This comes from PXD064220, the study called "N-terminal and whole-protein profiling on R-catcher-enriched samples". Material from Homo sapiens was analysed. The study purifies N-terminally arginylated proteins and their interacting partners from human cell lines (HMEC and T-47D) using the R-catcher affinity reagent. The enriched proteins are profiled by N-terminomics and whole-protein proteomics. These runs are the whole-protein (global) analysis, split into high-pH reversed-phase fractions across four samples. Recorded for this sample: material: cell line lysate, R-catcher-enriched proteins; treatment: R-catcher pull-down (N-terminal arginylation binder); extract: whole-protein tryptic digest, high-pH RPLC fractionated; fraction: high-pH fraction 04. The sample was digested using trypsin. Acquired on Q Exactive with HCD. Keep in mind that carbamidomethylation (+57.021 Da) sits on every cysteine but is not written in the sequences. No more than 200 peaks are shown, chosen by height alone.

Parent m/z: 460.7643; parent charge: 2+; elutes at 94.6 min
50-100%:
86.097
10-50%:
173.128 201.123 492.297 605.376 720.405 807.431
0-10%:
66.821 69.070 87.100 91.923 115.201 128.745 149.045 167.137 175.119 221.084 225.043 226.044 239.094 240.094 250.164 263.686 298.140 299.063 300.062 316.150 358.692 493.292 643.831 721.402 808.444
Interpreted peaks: imm(L/I) 86.10 | imm(L/I) iso1 87.10 | a2 173.13 | y1 175.12 | b2 201.12 | b3-H2O 298.14 | b3 316.15 | y4 492.30 | y5 605.38 | y6 720.41 | y6 iso1 721.40 | y7 807.43
Sequence: ISDLGLFR
Probability: 0.99
Elemental formula: C42H69N11O12
Mass error: +1.4 ppm
Share of listed intensity explained: 71%
Bonds covered: 5 of 7
Protein match: Tyrosine-protein kinase transmembrane receptor ROR2 (ROR2, Q01974)
Position in protein: 631-638
Neutral mass: 919.514 Da